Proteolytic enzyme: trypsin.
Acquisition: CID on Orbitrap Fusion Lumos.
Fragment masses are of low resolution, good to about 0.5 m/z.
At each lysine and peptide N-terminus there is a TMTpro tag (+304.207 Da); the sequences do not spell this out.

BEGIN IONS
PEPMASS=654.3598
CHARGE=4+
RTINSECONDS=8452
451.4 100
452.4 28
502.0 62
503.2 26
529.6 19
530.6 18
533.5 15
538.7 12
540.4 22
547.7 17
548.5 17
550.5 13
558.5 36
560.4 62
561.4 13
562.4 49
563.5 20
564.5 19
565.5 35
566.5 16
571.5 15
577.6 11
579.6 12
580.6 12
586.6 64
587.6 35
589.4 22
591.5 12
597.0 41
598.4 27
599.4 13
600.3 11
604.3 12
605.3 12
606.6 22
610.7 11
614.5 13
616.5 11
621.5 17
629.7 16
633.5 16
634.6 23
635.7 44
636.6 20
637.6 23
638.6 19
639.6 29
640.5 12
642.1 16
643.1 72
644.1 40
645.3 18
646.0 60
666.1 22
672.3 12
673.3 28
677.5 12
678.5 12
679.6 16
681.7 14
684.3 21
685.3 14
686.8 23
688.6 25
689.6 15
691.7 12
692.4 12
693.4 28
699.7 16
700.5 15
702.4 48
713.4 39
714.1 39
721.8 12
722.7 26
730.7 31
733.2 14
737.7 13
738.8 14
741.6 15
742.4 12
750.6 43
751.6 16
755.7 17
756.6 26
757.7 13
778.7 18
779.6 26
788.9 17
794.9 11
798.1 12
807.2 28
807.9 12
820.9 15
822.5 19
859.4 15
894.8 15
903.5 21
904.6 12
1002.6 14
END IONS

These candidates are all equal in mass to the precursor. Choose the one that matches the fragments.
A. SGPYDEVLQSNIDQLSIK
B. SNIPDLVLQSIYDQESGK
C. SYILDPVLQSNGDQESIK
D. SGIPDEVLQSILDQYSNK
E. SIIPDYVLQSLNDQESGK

Candidate D. b and y ions with a match: 3 for A, 3 for B, 3 for C, 11 for D and 1 for E.

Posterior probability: 0.99
Ions assigned: 451.4 = y1+ | 565.5 = y2+ | 586.6 = y7++ | 643.1 = y8++ | 750.6 = y10++ | 807.2 = y11++ | 562.4 = b3+ | 903.5 = b6+ | 1002.6 = b7+ | 666.1 = b10++ | 452.4 = y1+ isotope | 563.5 = b3+ isotope | 566.5 = y2+ isotope | 904.6 = b6+ isotope